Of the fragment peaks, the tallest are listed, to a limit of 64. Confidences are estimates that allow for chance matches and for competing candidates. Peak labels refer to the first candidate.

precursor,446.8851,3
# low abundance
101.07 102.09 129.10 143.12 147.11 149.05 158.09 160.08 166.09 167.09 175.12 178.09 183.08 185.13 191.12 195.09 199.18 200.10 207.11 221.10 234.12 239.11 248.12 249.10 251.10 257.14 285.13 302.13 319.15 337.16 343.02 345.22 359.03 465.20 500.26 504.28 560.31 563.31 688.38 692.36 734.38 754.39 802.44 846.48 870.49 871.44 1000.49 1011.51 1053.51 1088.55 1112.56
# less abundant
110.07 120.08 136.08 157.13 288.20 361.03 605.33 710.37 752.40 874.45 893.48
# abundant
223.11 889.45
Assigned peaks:
* 175.12 = y1
* 288.20 = y2
* 504.28 = y4
* 605.33 = y5
* 752.40 = y6
* 889.45 = y7
* 1088.55 = y9
* 251.10 = b2
* 158.09 = y1-NH3
* 871.44 = y7-H2O
* 1000.49 = y8-NH3
* 500.26 = y8-H2O++
* 223.11 = a2
* 200.10 = int AQ
* 257.14 = int HF-CO
* 285.13 = int HF
* 337.16 = int AQH
* 465.20 = int FTSE
* 101.07 = Q immonium
* 110.07 = H immonium
* 120.08 = F immonium
* 136.08 = Y immonium
Proposed peptide: SYAQHFTSELR
Confidence: secure, 99%
Mods: none
Formula: C59H87N17O19
Monoisotopic mass: 1337.6364 Da
Share of listed intensity explained: 56%
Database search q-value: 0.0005
Species: Sordaria macrospora
Precursor neutral mass: 1337.633 Da

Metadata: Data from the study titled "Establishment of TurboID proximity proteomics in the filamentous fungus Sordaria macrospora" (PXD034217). Sample origin: Sordaria macrospora. Recorded for this sample: material: mycelium; medium: Sordaria Westergaard's medium with 50 nM biotin and 40 mg/L arginine; time: 4 days growth; treatment: biotin boost 10 µM, 30 min; extract: biotin affinity purification (Strep-Tactin). The protease here was trypsin. For these measurements the instrument was Q Exactive HF. Charge deconvolution was applied to those fragments whose charge was readable.